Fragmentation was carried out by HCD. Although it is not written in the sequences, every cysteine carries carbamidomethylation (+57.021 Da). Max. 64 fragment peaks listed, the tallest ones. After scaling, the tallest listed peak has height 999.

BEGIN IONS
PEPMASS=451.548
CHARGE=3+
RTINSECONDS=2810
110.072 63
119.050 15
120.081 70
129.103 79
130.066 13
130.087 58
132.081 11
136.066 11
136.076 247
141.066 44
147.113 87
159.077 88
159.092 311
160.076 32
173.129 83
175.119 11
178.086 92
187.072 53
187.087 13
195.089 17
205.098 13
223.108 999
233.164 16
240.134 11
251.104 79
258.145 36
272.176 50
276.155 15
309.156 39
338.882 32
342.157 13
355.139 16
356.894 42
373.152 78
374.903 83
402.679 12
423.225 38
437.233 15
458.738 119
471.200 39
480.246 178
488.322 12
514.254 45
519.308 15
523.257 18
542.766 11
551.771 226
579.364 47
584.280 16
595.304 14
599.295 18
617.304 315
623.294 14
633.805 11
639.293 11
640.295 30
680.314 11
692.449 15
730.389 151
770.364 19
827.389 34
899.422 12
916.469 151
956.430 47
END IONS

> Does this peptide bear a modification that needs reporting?
None.

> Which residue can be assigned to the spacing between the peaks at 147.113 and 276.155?
The distance between the peaks is 129.042, which fits the residue mass of glutamate (E), 129.043.

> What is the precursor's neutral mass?
Applying (m/z − 1.00728) × 3 yields 1351.622 Da.

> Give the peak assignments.
y1 +K 147.113, y2 +E 276.155, y3 +F 423.225, y4 +G 480.246, y5 +H 617.304, y5^2+ 309.156, y6 +L 730.389, y7 +W 916.469, y7^2+ 458.738, y8^2+ +E 523.257, y9^2+ +G 551.771, b2 +SY 251.104, y1-18 129.103, y1-17 130.087, y2-18 258.145, y5-18 599.295, y8-18^2+ 514.254, y9-18^2+ 542.766, a2 223.108, internal GE-28 159.077, internal GE 187.072, internal HG 195.089, internal GF 205.098, internal HGF 342.157, internal GEW-18 355.139, internal GEW 373.152, internal WLH 437.233, internal HGFE 471.200, H immonium 110.072, F immonium 120.081, Y immonium 136.076, W immonium 159.092

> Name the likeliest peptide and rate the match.
SYGEWLHGFEK (near certain)

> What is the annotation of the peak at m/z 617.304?
You are looking at y5 at m/z 617.304, which corresponds to the last 5 residues (HGFEK), charge 1+.

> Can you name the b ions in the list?
b2.

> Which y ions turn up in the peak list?
y1, y2, y3, y4, y5, y6, y7, y8 and y9.